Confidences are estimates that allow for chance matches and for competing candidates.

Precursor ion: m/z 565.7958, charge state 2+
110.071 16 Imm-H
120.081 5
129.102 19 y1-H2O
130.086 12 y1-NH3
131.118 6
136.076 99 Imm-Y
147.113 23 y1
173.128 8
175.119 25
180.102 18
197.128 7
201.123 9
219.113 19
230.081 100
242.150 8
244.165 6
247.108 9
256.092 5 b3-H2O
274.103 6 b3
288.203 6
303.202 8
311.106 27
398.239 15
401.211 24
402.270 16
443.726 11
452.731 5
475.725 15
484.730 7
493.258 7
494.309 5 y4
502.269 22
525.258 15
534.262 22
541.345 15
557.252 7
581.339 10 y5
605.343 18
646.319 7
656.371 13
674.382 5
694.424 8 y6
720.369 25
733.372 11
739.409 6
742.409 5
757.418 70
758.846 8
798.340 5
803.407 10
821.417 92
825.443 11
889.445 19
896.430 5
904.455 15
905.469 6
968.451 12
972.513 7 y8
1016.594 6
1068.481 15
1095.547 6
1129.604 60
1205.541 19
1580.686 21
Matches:
* ASDYLSPHLK (99%)
PTMs: none
Monoisotopic mass: 1129.5768 Da
Error: +0.2 ppm
Share of listed intensity explained: 19%
Bond coverage: 6 of 9
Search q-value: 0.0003
Precursor neutral mass: 1129.577 Da

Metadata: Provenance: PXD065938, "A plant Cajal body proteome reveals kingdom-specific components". Species sampled: Nicotiana benthamiana. Experimental condition: material: leaf nuclear fractions and isolated Cajal bodies; extract: fluorescence-activated sorted nuclei and particles, crosslink reversed; method: label-free, Orbitrap Exploris 480, top20 HCD; pooled peak list. Protein digestion was performed with trypsin. Processing: isotope clusters collapsed and converted to charge 1; other peaks left as measured.